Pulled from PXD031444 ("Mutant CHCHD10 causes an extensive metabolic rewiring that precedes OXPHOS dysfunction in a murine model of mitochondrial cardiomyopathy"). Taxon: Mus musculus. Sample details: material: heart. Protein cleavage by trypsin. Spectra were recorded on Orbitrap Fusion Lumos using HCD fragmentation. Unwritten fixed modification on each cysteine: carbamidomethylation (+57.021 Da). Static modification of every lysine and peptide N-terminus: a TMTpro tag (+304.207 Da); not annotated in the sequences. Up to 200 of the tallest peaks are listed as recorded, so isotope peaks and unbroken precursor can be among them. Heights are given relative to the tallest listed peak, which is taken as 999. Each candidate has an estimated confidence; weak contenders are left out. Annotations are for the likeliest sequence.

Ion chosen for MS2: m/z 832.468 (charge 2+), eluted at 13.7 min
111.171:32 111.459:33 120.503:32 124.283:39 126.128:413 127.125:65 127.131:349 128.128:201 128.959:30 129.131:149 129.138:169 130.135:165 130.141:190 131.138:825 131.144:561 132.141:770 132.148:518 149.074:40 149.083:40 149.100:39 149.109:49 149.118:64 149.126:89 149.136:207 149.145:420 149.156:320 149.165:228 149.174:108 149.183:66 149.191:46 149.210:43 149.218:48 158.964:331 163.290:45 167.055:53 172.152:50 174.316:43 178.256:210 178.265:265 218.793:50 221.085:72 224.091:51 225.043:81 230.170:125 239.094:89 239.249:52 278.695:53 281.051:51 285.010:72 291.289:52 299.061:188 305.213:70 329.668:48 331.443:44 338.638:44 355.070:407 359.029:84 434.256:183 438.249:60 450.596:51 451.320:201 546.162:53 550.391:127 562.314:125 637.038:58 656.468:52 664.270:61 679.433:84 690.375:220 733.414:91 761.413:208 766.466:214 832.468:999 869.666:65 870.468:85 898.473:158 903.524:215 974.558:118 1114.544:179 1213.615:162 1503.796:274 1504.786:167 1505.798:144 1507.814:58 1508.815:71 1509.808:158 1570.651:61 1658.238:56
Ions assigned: y1 at 451.320; y2 at 550.391; y3 at 679.433; y4 at 766.466; y5 at 903.524; y6 at 974.558; b1 at 434.256; b2 at 562.314; b3 at 690.375; b4 at 761.413; b5 at 898.473; b7 at 1114.544; b8 at 1213.615; a4 at 733.414; prec(2+) at 832.468; tag ion at 305.213; reporter at 126.128; reporter at 127.125; reporter at 127.131; reporter at 128.128; reporter at 129.131; reporter at 129.138; reporter at 130.135; reporter at 130.141; reporter at 131.138; reporter at 131.144; reporter at 132.141; reporter at 132.148
Likeliest peptide: EQQAHSEVK (99%)
Chemical formula: C59[13C]14H120N16[15N]4O23
Monoisotopic mass: 1662.9186 Da
Matched intensity: 56%
Protein: Obscurin (Obscn, A2AAJ9)
Organism: Mus musculus
Neutral mass: 1662.921 Da
Residues the ladder does not order: none